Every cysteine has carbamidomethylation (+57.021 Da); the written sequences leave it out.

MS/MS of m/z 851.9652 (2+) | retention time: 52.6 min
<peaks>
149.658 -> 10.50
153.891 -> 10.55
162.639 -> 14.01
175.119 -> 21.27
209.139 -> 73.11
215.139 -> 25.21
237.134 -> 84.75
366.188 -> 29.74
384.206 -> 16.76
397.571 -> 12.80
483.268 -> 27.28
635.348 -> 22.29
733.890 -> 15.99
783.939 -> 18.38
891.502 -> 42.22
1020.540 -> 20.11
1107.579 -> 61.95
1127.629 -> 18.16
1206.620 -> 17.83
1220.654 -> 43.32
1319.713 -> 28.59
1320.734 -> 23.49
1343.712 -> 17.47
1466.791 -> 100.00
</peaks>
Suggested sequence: HVFVLSEAGKPIYSR
Estimated probability: 0.99
Elemental formula: C79H123N21O21; Precursor mass error: -2.6 ppm; Matched intensity: 78%; Protein's organism: Homo sapiens; Neutral mass: 1701.916 Da; Residues whose order the peaks leave open: H1-V2, A8-K10, P11-S14
Annotated peaks:
1466.791 y13
237.134 b2
209.139 a2
1107.579 y10
1220.654 y11
891.502 y8
366.188 b3-18
1319.713 y12
483.268 b4
635.348 y5
175.119 y1
1020.540 y9
384.206 b3
733.890 y13^2

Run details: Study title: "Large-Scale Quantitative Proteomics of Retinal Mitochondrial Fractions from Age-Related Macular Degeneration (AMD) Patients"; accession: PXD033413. The sample was taken from Homo sapiens. The sample: material: retinal pigment epithelium, organelle-enriched fraction; clinical group: no AMD (Minnesota Grading System stage 1). Cleaved with trypsin. Which instrument? Orbitrap Fusion Lumos.